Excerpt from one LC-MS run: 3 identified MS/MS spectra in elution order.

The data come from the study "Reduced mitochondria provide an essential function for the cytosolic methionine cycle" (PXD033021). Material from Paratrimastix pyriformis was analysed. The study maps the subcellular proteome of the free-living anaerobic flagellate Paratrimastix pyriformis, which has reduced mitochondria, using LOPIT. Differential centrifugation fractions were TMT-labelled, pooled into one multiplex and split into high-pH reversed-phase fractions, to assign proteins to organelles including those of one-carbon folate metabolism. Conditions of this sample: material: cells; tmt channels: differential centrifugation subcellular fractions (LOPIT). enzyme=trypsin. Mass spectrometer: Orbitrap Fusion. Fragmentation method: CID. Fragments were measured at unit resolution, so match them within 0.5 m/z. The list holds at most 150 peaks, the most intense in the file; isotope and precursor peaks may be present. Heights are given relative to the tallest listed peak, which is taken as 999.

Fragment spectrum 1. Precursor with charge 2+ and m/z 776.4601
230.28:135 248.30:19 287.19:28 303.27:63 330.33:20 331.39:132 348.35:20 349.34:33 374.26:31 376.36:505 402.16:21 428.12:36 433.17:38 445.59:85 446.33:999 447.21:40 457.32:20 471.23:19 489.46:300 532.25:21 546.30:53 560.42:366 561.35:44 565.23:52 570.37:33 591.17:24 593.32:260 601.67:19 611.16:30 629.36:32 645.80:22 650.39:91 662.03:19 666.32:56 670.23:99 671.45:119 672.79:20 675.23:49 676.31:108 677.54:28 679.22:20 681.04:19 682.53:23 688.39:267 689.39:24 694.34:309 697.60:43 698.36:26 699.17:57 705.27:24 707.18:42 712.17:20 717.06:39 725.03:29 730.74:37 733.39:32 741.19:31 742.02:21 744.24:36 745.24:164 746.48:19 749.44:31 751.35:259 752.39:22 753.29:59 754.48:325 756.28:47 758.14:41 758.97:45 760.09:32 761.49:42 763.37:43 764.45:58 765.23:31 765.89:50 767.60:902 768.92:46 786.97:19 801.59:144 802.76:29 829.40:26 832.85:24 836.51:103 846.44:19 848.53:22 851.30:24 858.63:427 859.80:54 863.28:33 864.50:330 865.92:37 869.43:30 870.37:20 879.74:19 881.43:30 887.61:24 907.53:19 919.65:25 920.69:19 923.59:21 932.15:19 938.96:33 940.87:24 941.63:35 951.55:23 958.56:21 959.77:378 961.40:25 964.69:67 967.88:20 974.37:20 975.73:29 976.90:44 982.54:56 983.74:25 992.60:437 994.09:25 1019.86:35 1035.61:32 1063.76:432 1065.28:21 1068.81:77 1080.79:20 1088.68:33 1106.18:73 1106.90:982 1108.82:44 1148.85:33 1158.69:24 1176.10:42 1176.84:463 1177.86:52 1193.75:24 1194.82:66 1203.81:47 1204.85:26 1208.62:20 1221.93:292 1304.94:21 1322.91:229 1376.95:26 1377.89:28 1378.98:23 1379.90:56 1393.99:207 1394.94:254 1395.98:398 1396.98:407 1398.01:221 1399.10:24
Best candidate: [TMT6plex]-TDFTGLQALK[TMT6plex] (prob. 0.99)
Ion assignments:
446.33 → b2
1106.90 → y8
767.60 → prec-H2O++
376.36 → y1
1176.84 → b9
992.60 → b7
1063.76 → b8
858.63 → y6
959.77 → y7
560.42 → y3
864.50 → b6
694.34 → b4
489.46 → y2
1221.93 → y9
688.39 → y4
593.32 → b3
751.35 → b5
801.59 → y5
331.39 → b1
671.45 → y4-NH3
676.31 → b4-H2O
836.51 → a6
303.27 → a1
859.80 → y6 iso1
1177.86 → b9 iso1
1203.81 → y9-H2O
561.35 → y3 iso1
447.21 → b2 iso1
941.63 → y7-H2O
733.39 → b5-H2O
802.76 → y5 iso1
689.39 → y4 iso1
1158.69 → b9-H2O
752.39 → b5 iso1

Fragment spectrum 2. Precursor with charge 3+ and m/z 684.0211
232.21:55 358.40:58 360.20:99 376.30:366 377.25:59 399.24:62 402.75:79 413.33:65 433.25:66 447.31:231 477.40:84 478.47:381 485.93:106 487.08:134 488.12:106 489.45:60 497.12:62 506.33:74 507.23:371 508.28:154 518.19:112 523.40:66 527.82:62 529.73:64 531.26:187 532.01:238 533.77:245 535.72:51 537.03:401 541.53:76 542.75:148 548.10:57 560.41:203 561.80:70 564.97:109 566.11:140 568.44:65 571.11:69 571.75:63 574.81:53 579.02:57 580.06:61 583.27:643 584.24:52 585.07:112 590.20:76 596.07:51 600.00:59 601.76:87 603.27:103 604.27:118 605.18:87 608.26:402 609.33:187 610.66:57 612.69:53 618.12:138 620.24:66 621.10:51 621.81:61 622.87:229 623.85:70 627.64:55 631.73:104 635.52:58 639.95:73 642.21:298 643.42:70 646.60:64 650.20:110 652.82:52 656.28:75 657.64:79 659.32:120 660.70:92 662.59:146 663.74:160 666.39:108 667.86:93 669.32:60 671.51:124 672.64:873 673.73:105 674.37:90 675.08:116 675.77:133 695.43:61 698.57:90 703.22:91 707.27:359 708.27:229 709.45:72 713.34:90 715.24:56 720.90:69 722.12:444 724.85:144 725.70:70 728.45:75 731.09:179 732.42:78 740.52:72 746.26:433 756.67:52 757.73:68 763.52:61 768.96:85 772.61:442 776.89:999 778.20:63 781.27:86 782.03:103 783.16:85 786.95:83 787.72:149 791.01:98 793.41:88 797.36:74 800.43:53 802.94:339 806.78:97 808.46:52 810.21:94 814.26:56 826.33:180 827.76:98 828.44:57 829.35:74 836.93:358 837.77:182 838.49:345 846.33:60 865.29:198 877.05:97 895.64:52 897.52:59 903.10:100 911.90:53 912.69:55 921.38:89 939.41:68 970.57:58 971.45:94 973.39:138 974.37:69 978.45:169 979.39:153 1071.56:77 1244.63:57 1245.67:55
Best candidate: [TMT6plex]-DPEAPSFVGDVVTFQGR (prob. 0.90)
Ion assignments:
672.64 → b11++
722.12 → b12++
772.61 → b13++
608.26 → y5
537.03 → b8++
507.23 → y4
707.27 → y6
836.93 → b14-H2O++
642.21 → b4
622.87 → b10++
609.33 → y5 iso1
826.33 → b6
978.45 → y9
508.28 → y4 iso1
973.39 → b7
360.20 → y3
921.38 → y8
656.28 → y12++
571.11 → b3
974.37 → b7 iso1
1244.63 → b10
1245.67 → b10 iso1
232.21 → y2

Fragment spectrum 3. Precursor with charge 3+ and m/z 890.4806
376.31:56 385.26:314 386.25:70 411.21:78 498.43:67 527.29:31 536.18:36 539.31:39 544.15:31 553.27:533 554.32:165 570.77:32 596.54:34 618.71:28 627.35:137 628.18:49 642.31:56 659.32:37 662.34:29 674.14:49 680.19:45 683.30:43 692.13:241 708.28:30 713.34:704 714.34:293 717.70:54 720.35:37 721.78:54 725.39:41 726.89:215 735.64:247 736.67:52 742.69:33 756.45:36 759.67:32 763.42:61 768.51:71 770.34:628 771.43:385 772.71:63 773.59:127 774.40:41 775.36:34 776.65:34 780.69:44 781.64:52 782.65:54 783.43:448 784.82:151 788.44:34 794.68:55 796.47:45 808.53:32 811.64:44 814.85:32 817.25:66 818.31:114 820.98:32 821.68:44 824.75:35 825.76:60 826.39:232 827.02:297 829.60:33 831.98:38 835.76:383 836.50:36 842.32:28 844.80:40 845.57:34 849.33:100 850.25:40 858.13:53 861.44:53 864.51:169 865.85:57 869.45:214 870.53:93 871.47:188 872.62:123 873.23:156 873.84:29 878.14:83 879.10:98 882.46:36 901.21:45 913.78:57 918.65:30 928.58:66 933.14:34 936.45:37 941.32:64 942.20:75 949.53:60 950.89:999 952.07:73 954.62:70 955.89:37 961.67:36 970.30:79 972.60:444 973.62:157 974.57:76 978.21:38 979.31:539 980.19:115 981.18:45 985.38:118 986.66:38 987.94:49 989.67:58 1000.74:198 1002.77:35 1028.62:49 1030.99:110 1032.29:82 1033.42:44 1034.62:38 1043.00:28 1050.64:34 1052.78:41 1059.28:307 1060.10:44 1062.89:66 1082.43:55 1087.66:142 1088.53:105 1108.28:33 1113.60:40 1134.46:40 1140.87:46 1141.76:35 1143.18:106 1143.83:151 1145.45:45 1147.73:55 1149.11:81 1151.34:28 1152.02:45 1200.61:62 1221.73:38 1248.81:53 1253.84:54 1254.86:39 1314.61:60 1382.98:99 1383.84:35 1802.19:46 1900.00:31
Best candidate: [TMT6plex]-LLADGATTPALESLSMVGC[Carbamidomethyl]PAPLR (prob. 0.99)
Ion assignments:
950.89 → y18++ or b17++
713.34 → y6
770.34 → y7
979.31 → b18++
553.27 → y5
783.43 → b14-H2O++
972.60 → b8
771.43 → y7 iso1
835.76 → b15++
385.26 → y3
1059.28 → b19++
714.34 → y6 iso1
735.64 → b13++
692.13 → b12++
826.39 → b15-H2O++
726.89 → b13-H2O++ or b13-NH3++
869.45 → y8
871.47 → b7
554.32 → y5 iso1
973.62 → b8 iso1
1087.66 → y10
627.35 → b11++
872.62 → b7 iso1
1143.18 → b21++
1088.53 → y10 iso1
849.33 → y16++
870.53 → y8 iso1
386.25 → y3 iso1
1200.61 → y11
642.31 → b4
1253.84 → b11
1254.86 → b11 iso1
527.29 → b3